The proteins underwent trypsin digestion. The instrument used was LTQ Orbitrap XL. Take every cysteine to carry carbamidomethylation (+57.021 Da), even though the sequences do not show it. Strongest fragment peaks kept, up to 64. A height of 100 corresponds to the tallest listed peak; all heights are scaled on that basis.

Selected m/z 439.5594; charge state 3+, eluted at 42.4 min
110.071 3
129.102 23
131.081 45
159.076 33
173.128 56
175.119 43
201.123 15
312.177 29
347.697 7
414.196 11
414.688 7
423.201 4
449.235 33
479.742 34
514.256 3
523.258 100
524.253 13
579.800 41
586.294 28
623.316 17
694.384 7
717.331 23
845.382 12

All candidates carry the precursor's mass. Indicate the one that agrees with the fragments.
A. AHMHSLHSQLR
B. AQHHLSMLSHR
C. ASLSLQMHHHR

C

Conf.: 99%
Peak annotations: 110.071 imm H | 131.081 a2 | 159.076 b2 | 173.128 internal SL-CO | 175.119 y1 | 201.123 internal SL | 312.177 y2 | 414.688 y6-NH3^2 | 423.201 y6^2 | 449.235 y3 | 479.742 y7^2 | 514.256 y8-H2O^2 | 523.258 y8^2 | 579.800 y9^2 | 586.294 y4 | 623.316 y10^2 | 717.331 y5